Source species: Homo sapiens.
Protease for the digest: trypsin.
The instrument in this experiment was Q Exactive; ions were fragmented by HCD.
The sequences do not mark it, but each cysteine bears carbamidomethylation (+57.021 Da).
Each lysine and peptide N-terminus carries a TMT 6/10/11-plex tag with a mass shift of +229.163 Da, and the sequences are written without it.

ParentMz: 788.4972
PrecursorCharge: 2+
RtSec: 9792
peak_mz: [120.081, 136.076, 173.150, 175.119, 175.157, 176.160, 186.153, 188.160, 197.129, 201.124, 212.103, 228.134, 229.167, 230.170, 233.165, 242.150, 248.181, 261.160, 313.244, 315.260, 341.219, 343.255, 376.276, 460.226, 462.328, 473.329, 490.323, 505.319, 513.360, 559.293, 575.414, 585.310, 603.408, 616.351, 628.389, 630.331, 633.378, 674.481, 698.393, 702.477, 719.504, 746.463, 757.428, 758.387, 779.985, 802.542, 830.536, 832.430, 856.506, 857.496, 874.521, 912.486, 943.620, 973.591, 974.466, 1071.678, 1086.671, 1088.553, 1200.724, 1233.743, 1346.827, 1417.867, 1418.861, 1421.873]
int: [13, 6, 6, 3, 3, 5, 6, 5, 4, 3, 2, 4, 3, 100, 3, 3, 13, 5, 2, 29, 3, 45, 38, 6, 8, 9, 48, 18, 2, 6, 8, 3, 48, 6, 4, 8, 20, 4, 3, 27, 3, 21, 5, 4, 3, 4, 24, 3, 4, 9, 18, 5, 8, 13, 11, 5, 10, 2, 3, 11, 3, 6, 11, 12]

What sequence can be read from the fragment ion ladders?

The precursor at m/z 788.4972 with charge 2+ has a neutral mass of 1574.980 Da.

y ladder from the C-terminus, baseline water + proton = 19.018:
y1 376.276: +357.258 = K(+229.16)
y2 505.319: +129.043 = E
y3 633.378: +128.059 = Q
y4 746.463: +113.085 = L/I
y5 874.521: +128.058 = Q
y6 973.591: +99.070 = V
y7 1086.671: +113.080 = L/I
y8 1233.743: +147.072 = F
Going from the last y ion to the whole peptide (MH+): 342.24 = L/I with the terminal +229.16

The b-ion series, read from the N-terminus, with a start of 1.007 (one proton):
b1 343.255: +342.248 = L/I with the terminal +229.16
b2 490.323: +147.068 = F
b3 603.408: +113.085 = L/I
b4 702.477: +99.069 = V
b5 830.536: +128.059 = Q
b6 943.620: +113.084 = L/I
b7 1071.678: +128.058 = Q
b8 1200.724: +129.046 = E
From the last b ion to the whole peptide (MH+, less water): 357.25 = K(+229.16)

The peptide assignment is LFLVQLQEK, for which the calculated mass is 1574.980 Da. Caveat: nothing in these steps tells L from I.

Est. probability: 0.99
Ion assignments: y1 = 376.276, y2 = 505.319, y3 = 633.378, y4 = 746.463, y5 = 874.521, y6 = 973.591, y7 = 1086.671, y8 = 1233.743, b1 = 343.255, b2 = 490.323, b3 = 603.408, b4 = 702.477, b5 = 830.536, b6 = 943.620, b7 = 1071.678, b8 = 1200.724, y3-NH3 = 616.351, y5-H2O = 856.506, y5-NH3 = 857.496, a1 = 315.260, a2 = 462.328, a3 = 575.414, a4 = 674.481, a5 = 802.542, precursor-NH3^2 = 779.985, internal VQ = 228.134, internal FL-CO = 233.165, internal QL = 242.150, internal FL = 261.160, internal LVQ = 341.219, imm F = 120.081, tag ion = 230.170